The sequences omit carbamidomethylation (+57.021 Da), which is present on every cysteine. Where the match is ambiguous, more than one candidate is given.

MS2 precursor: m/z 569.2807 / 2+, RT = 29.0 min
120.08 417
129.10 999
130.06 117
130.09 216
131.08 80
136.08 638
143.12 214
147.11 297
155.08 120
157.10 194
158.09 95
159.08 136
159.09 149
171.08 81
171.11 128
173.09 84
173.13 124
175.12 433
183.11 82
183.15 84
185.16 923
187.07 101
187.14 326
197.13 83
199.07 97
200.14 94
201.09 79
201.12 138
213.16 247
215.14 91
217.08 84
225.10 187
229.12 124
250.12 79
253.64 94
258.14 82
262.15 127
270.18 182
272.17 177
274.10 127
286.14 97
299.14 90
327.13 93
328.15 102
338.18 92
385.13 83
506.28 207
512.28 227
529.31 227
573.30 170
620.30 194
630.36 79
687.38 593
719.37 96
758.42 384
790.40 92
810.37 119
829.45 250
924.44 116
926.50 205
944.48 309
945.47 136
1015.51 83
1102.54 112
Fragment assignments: {"175.12": "y1", "262.15": "y2", "620.30": "y6", "719.37": "y7", "790.40": "y8", "201.09": "b2", "158.09": "y1-NH3", "173.09": "a2", "120.08": "immonium F"}
Possible sequences:
* EAFAVAATDSR, 90%
PTMs: none; Chemical formula: C48H76N14O18; Calculated monoisotopic mass: 1136.5462 Da; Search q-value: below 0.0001; Protein's organism: Phaeodactylum tricornutum; Observed mass: 1136.547 Da

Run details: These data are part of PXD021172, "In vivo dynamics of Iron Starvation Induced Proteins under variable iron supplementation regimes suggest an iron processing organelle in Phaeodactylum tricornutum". The sample under study is from Phaeodactylum tricornutum. Conditions of this sample: material: cells. Proteolysis: trypsin. Acquisition instrument: Q Exactive Plus.